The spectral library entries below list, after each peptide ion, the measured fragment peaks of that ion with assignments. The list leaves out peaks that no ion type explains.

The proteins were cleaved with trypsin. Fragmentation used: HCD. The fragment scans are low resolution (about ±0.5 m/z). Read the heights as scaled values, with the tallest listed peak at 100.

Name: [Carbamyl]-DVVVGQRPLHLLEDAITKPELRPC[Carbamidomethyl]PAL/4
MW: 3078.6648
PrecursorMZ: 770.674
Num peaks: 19
159.0 7 b1
230.1 19 a2
258.0 31 b2
357.1 14 b3
500.6 7 b13 3+
572.7 13 b10 2+
629.8 22 b11 2+
807.9 10 b14 2+
826.4 13 y7
855.9 8 y15 2+
875.4 7 y23 3+
911.8 9 y16 2+
941.6 11 b17-H2O 2+ or y25 3+
1007.5 8 b9
1052.5 100 y9
1053.5 42 y9 isotope
1180.5 21 y10
1281.6 20 y11
1282.6 10 y11 isotope
Match confidence: probable

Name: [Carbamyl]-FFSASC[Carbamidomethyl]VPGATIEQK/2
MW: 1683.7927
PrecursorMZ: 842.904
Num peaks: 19
163.1 67 a1
191.1 72 b1
275.2 22 y2
338.1 63 b2
386.2 40 y3-H2O
404.1 27 y3
407.1 100 b3-H2O
422.1 25 y8 2+
425.3 19 b3
478.2 86 b4-H2O
496.2 33 b4
517.2 25 y4
586.2 18 y11-H2O 2+
618.2 34 y5
689.4 22 y6
825.4 22 y8-H2O
942.5 38 y9
1189.5 22 y11
1347.6 17 y13
Match confidence: probable